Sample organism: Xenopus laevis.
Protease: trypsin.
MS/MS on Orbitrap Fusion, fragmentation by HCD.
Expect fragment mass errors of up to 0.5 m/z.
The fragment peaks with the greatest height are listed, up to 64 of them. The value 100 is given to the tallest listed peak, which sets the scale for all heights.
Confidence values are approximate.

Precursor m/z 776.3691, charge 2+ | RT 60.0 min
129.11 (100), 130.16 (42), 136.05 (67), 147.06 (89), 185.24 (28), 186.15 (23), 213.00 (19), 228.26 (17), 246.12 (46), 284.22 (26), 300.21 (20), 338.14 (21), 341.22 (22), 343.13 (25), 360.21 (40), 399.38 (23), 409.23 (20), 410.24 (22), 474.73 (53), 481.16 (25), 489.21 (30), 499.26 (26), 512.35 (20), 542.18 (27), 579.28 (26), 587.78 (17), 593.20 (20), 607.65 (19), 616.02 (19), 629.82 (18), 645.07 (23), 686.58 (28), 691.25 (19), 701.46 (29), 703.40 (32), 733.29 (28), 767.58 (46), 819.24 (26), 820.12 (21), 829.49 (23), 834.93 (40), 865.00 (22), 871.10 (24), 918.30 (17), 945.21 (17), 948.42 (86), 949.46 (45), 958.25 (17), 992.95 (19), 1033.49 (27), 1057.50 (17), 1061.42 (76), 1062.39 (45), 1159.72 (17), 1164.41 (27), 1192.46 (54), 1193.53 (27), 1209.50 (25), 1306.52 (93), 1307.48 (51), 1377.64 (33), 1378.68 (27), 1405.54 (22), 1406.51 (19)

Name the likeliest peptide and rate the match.
1. [Gln->pyro-Glu]-QMREYQELMNVK (confident)

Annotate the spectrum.
y1-H2O 129.11; b10 1306.52; y1 147.06; b7 948.42; b8 1061.42; imm Y 136.05; b9 1192.46; b7 2+ 474.73; b10 M+1 1307.48; precursor-H2O 2+ 767.58; y2 246.12; b7 M+1 949.46; b8 M+1 1062.39; y3 360.21; b11 2+ 703.40; y6 733.29; b9 M+1 1193.53; b6 819.24; y3-NH3 343.13; b6 2+ 410.24; b11 1405.54; b5 691.25; b11 M+1 1406.51

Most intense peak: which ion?
Ion y1-H2O is the peak at m/z 129.11: the last residue (K), charge 1+ after loss of water.

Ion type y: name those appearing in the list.
y1, y2, y3 and y6.

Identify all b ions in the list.
b5, b6, b7, b8, b9, b10 and b11.